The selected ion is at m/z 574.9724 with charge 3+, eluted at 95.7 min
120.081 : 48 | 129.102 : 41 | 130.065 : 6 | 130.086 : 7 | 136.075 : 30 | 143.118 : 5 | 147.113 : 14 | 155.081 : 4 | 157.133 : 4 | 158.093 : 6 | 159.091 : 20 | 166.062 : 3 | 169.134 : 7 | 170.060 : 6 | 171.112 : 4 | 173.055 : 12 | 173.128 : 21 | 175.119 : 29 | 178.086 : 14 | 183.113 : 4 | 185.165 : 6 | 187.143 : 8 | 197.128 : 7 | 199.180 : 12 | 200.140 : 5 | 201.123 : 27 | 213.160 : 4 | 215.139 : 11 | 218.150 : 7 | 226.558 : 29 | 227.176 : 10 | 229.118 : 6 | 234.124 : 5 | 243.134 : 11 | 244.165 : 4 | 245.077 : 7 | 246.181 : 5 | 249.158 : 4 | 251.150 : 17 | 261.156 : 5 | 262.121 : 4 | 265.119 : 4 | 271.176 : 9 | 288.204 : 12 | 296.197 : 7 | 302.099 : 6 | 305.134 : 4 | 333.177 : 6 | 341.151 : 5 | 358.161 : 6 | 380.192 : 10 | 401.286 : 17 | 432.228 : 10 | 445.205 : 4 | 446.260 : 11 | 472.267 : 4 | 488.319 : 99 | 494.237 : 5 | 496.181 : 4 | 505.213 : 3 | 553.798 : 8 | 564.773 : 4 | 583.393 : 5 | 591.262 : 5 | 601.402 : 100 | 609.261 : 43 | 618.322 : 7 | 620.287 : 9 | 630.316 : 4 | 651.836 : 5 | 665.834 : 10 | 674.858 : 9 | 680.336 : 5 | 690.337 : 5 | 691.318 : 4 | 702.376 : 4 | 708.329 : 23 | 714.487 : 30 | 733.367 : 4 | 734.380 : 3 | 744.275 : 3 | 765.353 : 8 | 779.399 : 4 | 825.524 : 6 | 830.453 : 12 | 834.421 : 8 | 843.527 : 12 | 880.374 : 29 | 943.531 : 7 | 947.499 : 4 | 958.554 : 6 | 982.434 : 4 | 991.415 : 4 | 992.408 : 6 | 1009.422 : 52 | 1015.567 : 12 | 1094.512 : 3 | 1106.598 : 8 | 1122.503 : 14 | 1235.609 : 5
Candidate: LHENDVGDELLSLLR
Certainty: almost certain
Error: +0.3 ppm
Matched intensity: 58%
Protein: Polymerase/histidinol phosphatase N-terminal domain-containing protein (Ferpe_0423, H9UAM0)
Species: Fervidobacterium pennivorans
Order not shown by the fragments: L1-H2
Ions assigned: 601.402 = y5; 488.319 = y4; 1009.422 = b9; 609.261 = b5; 714.487 = y6; 175.119 = y1; 880.374 = b8; 201.123 = internal-LS; 708.329 = b6; 173.128 = internal-LS-28; 251.150 = b2; 401.286 = y3; 1122.503 = b10; 288.204 = y2; 1015.567 = y9; 199.180 = internal-LL-28; 843.527 = y7; 173.055 = internal-GD; 215.139 = internal-EL-28; 243.134 = internal-EL; 380.192 = b3; 227.176 = internal-LL; 271.176 = y2-17; 765.353 = b7; 245.077 = internal-DE; 958.554 = y8; 302.099 = internal-GDE; 358.161 = internal-DEL; 158.093 = y1-17; 825.524 = y7-18; 680.336 = a6; 583.393 = y5-18; 494.237 = b4; 991.415 = b9-18; 183.113 = internal-LS-18; 496.181 = internal-HEND; 305.134 = b5^2; 505.213 = b9^2; 1094.512 = a10

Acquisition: Source organism: Fervidobacterium pennivorans DSM 9078. Recorded for this sample: strain: DSM 9078; genome: CP003260. Proteins were cut into peptides with trypsin. What were the spectra measured on? Orbitrap Exploris 480.